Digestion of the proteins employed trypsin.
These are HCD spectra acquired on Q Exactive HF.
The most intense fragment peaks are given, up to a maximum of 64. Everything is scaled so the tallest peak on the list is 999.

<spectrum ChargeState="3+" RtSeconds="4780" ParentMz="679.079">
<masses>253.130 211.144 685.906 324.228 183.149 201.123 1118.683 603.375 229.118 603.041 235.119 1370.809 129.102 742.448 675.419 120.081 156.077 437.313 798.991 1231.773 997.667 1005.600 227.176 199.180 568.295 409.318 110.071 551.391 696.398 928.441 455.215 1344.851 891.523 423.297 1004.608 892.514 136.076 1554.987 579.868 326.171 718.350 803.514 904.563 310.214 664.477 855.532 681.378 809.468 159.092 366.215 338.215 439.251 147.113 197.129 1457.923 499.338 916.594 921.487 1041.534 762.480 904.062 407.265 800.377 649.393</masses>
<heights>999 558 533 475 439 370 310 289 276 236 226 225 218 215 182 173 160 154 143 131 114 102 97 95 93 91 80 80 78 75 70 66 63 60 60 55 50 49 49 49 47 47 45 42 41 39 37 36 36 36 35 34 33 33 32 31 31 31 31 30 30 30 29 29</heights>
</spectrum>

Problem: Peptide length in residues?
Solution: It contains 18 residues.

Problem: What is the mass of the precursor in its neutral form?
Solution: In daltons, 2034.215, from (m/z − 1.00728) × 3.

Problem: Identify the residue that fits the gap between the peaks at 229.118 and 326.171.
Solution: The observed gap, 97.053, agrees with the residue mass of proline (P), 97.053.

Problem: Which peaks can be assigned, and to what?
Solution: 156.077 [y1]; 253.130 [y2]; 366.215 [y3]; 675.419 [y6]; 338.215 [y6 2+]; 803.514 [y7]; 916.594 [y8]; 579.868 [y10 2+]; 1370.809 [y12]; 685.906 [y12 2+]; 742.448 [y13 2+]; 798.991 [y14 2+]; 855.532 [y15 2+]; 904.062 [y16 2+]; 603.041 [y16 3+]; 229.118 [b2]; 326.171 [b3]; 439.251 [b4]; 762.480 [b7]; 235.119 [y2-H2O]; 201.123 [a2]; 183.149 [PL-CO internal]; 197.129 [PV internal]; 199.180 [LI-CO internal]; 211.144 [PL internal]; 227.176 [LI internal]; 310.214 [PVL internal]; 324.228 [PLI internal]; 423.297 [PVLI internal]; 437.313 [PLII internal]; 455.215 [PDLE internal]; 568.295 [PDLEL internal]; 649.393 [PLIIPD internal]; 696.398 [PDLELK internal]; 110.071 [H immonium]; 603.375 [y16 3+ isotope]; 904.563 [y16 2+ isotope]

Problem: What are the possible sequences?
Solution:
* VEPLIIPDLELKPVLIPH, 99%